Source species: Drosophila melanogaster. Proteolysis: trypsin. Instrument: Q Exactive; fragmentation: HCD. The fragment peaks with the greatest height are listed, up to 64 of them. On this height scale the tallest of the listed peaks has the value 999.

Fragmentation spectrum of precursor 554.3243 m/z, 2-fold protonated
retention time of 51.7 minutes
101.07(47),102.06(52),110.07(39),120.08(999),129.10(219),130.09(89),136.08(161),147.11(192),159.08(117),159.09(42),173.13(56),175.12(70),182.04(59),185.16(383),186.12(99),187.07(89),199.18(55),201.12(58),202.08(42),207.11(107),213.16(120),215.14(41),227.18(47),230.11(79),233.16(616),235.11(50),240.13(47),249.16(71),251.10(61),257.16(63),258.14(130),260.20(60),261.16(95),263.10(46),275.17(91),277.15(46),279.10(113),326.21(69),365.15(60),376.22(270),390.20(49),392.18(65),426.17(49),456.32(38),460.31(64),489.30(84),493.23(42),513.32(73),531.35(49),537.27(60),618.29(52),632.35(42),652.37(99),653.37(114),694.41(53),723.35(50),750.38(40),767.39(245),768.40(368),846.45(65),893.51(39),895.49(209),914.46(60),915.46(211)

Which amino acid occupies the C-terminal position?
Residue: lysine (K).

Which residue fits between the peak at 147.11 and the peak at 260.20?
The gap amounts to 113.09; the matching residue is leucine or isoleucine (L/I) at residue mass 113.08.

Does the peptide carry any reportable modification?
No modification to report.

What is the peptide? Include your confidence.
#1 VLSNYASIIK (confidence 99%)

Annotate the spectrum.
129.10,y(1)-18
130.09,y(1)-17
136.08,Imm-Y
147.11,y(1)
185.16,a(2)
213.16,b(2)
260.20,y(2)
460.31,y(4)
531.35,y(5)
694.41,y(6)
895.49,y(8)

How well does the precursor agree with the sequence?
Calculated m/z 554.3241 implies an error of +0.4 ppm.